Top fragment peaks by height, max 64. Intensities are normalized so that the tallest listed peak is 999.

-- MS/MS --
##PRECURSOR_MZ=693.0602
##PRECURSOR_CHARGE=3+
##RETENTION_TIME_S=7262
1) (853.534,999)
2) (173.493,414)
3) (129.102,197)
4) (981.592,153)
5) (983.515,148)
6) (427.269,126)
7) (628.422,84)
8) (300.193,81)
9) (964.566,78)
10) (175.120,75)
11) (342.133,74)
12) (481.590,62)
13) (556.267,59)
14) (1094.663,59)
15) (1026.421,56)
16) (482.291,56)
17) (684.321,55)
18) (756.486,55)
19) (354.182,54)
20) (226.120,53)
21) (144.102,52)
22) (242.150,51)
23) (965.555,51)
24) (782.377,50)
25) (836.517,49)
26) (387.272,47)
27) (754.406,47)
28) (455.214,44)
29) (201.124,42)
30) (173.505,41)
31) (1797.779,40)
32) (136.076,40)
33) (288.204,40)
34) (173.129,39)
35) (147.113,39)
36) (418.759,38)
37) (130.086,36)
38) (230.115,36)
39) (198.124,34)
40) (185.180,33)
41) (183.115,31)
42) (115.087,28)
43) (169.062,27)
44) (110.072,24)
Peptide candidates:
1. LK[Carboxymethyl]PEDITQIQPQQLVLR (prob. 75%)
2. other (prob. 25%)
Observed mass: 2076.159 Da
Identified fragments: 175.120 y_1; 198.124 int QP-28; 226.120 int QP; 230.115 int TQ; 242.150 int QI; 288.204 y_2; 300.193 b_2; 342.133 int PED; 354.182 int QPQ; 387.272 y_3; 418.759 y_7-17^2+; 427.269 y_7^2+; 455.214 int PEDI; 556.267 int PEDIT; 628.422 y_5; 684.321 int PEDITQ; 754.406 b_6; 756.486 y_6; 836.517 y_7-17; 853.534 y_7; 964.566 y_8-17; 981.592 y_8; 983.515 b_8; 1094.663 y_9

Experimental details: The sample was sourced from Homo sapiens. Sample details: material: immortalized podocytes, streptavidin pulldown; treatment: BioID bait Rac1; genotype: wild type. Protease used: trypsin. These spectra were measured on Orbitrap Fusion.